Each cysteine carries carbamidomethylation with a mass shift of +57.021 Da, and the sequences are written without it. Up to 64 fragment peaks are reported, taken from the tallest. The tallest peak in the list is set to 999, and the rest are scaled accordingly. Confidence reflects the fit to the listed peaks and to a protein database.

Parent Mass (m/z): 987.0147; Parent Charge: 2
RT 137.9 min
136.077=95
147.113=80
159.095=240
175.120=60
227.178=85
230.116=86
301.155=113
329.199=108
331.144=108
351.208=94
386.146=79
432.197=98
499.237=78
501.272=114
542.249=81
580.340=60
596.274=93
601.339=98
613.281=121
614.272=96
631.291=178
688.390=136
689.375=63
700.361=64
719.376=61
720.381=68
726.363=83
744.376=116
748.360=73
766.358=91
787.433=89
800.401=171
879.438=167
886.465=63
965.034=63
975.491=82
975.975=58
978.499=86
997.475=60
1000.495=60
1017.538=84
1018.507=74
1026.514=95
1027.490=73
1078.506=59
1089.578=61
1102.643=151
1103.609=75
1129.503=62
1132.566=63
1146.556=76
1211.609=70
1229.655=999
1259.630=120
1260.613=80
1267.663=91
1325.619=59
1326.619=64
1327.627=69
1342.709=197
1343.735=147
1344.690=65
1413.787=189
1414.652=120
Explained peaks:
mz,ion
147.113,y1 +K
351.208,y3 +FG
601.339,y5 +HL
688.390,y6 +S
787.433,y7 +V
1017.538,y9 +MV
1132.566,y10 +D
1229.655,y11 +P
1342.709,y12 +L
1413.787,y13 +A
331.144,b3 +SGW
432.197,b4 +T
631.291,b6 +QA
744.376,b7 +L
1211.609,y11-H2O
542.249,b5-H2O
613.281,b6-H2O
614.272,b6-NH3
726.363,b7-H2O
978.499,parent-NH3 2+
301.155,internal TQA
159.095,imm(W)
Interpretation: SGWTQALPDMVVSHLFGK 99%
Chemical formula: C90H137N23O25S
Calculated mass: 1971.9877 Da
Intensity explained: 49%
Cleavages seen: 12 of 17
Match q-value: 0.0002
Cleavage: one end was not made by the enzyme

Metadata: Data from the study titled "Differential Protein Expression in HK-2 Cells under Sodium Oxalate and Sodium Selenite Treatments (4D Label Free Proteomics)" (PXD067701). The biological source of the sample is Homo sapiens. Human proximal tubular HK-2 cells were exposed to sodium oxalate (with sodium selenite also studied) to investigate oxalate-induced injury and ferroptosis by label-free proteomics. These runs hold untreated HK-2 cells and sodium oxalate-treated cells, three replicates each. Recorded for this sample: strain: HK-2; material: cells. Enzyme: trypsin. Note that the data were acquired on Q Exactive with HCD fragmentation.